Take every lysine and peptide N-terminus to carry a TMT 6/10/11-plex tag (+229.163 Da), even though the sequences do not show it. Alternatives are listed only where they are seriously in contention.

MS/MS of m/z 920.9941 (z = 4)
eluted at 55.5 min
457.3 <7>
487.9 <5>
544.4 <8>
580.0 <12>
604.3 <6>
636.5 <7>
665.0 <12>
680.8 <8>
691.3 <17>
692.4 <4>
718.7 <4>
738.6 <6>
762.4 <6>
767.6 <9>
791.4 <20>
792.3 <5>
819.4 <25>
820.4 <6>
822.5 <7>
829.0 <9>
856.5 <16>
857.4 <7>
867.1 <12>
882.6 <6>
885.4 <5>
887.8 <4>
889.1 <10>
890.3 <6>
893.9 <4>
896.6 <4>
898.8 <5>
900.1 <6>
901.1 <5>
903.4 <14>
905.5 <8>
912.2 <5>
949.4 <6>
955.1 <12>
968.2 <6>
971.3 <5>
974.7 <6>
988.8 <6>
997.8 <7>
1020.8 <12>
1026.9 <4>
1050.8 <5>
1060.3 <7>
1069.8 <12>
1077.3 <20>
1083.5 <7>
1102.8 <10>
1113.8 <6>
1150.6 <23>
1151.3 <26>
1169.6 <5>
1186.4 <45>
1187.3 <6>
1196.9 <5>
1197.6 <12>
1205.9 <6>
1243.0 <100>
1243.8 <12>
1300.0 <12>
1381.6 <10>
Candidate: TDVTGSIALAIGFSVAIGHLFAINYTGASM[Oxidation]NPAR
Confidence: 90%
Other possibilities: none
PTMs: oxidation on M30
Elemental formula: C162[13C]4H263N42[15N]O49S
Error: +6.5 ppm
Explained intensity: 53%
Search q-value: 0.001
Source protein: Aquaporin-4 (AQP4, P55087)
Residues: 183-216
Organism: Homo sapiens
Assigned peaks:
| m/z | ion |
|---|---|
| 1243.0 | b23(2+) |
| 1186.4 | b22(2+) |
| 819.4 | y8 |
| 1150.6 | b21(2+) |
| 1077.3 | b20(2+) |
| 691.3 | y6 |
| 867.1 | b16(2+) |
| 1020.8 | b19(2+) |
| 1197.6 | y11 |
| 580.0 | b10(2+) |
| 1300.0 | b24(2+) |
| 665.0 | b12(2+) |
| 1381.6 | y13 |
| 544.4 | b9(2+) |
| 1083.5 | y10 |
| 457.3 | y4 |
| 1060.3 | y20(2+) |
| 820.4 | y8 isotope |
| 604.3 | y5 |
| 762.4 | y7 |
| 885.4 | b7-18 |
| 692.4 | y6 isotope |

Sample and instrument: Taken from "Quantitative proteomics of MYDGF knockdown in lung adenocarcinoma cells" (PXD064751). The sample under study is from Homo sapiens. Proteolysis: trypsin. Measured on Orbitrap Fusion Lumos (CID). Fragments were measured at unit resolution, so match them within 0.5 m/z.